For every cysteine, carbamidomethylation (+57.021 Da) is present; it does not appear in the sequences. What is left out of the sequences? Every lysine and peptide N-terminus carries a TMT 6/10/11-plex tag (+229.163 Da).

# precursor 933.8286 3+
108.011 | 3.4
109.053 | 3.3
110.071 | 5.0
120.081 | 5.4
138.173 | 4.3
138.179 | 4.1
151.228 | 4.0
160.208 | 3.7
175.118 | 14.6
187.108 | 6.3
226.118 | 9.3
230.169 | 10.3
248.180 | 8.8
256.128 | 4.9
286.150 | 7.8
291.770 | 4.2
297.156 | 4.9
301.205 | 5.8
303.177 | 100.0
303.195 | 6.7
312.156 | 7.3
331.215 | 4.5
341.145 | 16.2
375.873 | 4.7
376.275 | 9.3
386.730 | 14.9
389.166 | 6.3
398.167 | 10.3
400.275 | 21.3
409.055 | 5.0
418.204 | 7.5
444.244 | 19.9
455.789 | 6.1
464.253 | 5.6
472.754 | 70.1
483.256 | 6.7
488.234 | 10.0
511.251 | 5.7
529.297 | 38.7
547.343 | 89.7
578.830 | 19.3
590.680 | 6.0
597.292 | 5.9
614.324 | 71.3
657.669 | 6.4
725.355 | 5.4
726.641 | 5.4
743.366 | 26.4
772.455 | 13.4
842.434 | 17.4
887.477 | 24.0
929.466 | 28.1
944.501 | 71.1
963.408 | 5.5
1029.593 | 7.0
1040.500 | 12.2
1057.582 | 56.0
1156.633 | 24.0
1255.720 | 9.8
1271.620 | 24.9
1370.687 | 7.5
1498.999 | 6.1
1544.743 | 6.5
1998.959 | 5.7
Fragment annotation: 175.118 -> y1+ +R, 303.177 -> y2+ +Q, 418.204 -> y3+ +D, 614.324 -> y5+ +PV, 743.366 -> y6+ +E, 842.434 -> y7+ +V, 929.466 -> y8+ +S, 1271.620 -> y11+ +DVQ, 1370.687 -> y12+ +V, 1544.743 -> y14+ +SS, 301.205 -> b1+ +A, 400.275 -> b2+ +V, 547.343 -> b3+ +F, 772.455 -> b5+ +PQ, 887.477 -> b6+ +N(+0.98), 944.501 -> b7+ +G, 1057.582 -> b8+ +L, 1255.720 -> b10+ +VV, 286.150 -> y2-NH3+, 597.292 -> y5-NH3+, 725.355 -> y6-H2O+, 1040.500 -> y9-NH3+, 1029.593 -> a8+, 187.108 -> internal VS, 226.118 -> internal PQ, 312.156 -> internal PVD, 341.145 -> internal PQN(+0.98), 389.166 -> internal SSVD, 398.167 -> internal PQN(+0.98)G, 511.251 -> internal PQN(+0.98)GL, 120.081 -> immonium F, 230.169 -> cleaved tag
Best hit: AVFPQN(+0.98)GLVVSSVDVQSVEPVDQR
Reliability: 99%
Could also be: -
Modifications: deamidation on N6 | Formula: C120[13C]4H200N31[15N]O41 | Share of listed intensity explained: 68% | Cleavages seen: 17 of 23 | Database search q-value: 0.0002 | Neutral mass: 2798.464 Da

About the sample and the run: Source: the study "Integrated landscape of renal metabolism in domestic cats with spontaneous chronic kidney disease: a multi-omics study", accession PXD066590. The biological source of the sample is Felis catus. Experimental condition: material: kidney cortex. Enzyme: trypsin. MS used: Orbitrap Fusion Lumos.